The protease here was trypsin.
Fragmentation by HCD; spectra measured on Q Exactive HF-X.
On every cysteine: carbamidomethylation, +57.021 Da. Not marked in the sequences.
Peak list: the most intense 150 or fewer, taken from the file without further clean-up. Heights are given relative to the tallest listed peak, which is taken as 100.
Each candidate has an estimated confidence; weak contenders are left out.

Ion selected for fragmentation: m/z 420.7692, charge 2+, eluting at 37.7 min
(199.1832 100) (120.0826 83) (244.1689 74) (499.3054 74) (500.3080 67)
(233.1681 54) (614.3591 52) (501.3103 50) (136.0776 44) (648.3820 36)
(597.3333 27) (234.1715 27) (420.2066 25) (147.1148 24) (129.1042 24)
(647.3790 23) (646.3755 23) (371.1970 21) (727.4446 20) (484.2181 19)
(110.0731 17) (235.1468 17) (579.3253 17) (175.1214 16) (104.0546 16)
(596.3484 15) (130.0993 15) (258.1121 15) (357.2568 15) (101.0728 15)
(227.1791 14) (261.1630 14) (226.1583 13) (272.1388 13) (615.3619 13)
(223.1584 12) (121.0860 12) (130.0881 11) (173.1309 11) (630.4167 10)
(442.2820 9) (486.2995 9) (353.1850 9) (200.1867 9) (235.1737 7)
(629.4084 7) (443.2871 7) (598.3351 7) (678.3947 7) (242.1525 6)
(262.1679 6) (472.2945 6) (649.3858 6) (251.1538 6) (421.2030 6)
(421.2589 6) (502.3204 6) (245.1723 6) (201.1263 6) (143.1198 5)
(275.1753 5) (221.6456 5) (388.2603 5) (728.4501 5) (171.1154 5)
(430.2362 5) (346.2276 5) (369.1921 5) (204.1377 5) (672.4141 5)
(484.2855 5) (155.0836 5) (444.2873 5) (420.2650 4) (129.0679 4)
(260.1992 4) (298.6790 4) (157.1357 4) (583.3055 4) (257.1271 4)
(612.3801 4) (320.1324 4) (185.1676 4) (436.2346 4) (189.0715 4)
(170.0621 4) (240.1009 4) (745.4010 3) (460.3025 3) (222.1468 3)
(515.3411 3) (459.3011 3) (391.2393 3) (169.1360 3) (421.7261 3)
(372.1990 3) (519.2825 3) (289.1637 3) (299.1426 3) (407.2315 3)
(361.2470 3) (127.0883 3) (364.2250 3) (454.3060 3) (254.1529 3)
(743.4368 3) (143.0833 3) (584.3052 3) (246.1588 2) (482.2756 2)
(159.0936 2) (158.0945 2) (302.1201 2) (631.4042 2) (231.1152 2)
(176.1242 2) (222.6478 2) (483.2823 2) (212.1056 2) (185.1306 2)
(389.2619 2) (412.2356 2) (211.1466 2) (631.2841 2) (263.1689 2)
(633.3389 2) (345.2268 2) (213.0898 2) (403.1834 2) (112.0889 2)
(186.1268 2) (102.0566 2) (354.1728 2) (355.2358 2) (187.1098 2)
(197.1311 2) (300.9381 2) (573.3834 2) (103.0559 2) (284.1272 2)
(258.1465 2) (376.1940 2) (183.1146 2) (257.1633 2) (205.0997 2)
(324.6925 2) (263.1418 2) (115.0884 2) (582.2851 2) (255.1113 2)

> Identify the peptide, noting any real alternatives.
LIQELPK
Confidence: 99%
Alternative assignments: none

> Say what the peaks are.
199.1832 a2, 244.1689 y2, 614.3591 y5, 597.3333 y5-NH3, 147.1148 y1, 129.1042 y1-H2O, 371.1970 internal IQE, 727.4446 y6, 596.3484 y5-H2O, 357.2568 y3, 101.0728 imm. Q, 227.1791 b2, 226.1583 y2-H2O, 615.3619 y5 isotope, 130.0881 y1-NH3, 486.2995 y4, 353.1850 internal IQE-H2O, 200.1867 a2 isotope, 598.3351 y5-NH3 isotope, 245.1723 y2 isotope, 728.4501 y6 isotope, 484.2855 b4, 298.6790 y5-H2O++, 372.1990 internal IQE isotope, 364.2250 y6++, 102.0566 imm. E, 355.2358 b3

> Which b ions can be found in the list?
b2, b3 and b4.

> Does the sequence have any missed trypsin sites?
Missed cleavages: none.

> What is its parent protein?
Dihydroorotate dehydrogenase (pyrD, A0AAW9K2G5, Carnobacterium maltaromaticum), residues 278 to 284.